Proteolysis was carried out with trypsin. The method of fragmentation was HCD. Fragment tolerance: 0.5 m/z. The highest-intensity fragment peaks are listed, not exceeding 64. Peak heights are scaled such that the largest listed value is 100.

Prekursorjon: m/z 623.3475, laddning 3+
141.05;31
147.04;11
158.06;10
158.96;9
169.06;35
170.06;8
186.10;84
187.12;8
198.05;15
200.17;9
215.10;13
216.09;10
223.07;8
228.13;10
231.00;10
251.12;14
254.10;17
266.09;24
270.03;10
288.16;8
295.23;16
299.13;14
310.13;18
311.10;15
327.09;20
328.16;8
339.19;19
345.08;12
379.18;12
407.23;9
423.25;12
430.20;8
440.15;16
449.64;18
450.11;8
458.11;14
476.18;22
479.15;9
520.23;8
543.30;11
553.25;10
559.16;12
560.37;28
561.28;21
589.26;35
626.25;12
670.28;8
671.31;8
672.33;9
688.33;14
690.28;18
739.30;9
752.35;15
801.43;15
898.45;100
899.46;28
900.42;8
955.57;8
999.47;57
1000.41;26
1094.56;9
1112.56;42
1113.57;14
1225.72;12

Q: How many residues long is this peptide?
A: Residue count: 17.

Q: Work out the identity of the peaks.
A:
m/z 898.45: y7
m/z 186.10: b2
m/z 999.47: y8
m/z 1112.56: y9
m/z 169.06: b2-NH3
m/z 899.46: y7 13C
m/z 560.37: y4
m/z 1000.41: y8 13C
m/z 310.13: y2
m/z 801.43: y6
m/z 688.33: y5
m/z 1113.57: y9 13C
m/z 299.13: b3
m/z 379.18: b8^2+
m/z 1225.72: y10
m/z 423.25: y3
m/z 626.25: b7-NH3
m/z 147.04: y1
m/z 158.06: a2
m/z 1094.56: y9-H2O
m/z 671.31: y5-NH3
m/z 670.28: y5-H2O

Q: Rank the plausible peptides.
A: ANLGGTEILTPLQHIYK, probability 99%

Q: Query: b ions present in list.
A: b2, b3 and b8.

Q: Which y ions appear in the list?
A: y1, y2, y3, y4, y5, y6, y7, y8, y9 and y10.

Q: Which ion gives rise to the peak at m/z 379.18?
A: Identity of m/z 379.18: b8^2+ - the first 8 residues (ANLGGTEI), charge 2+.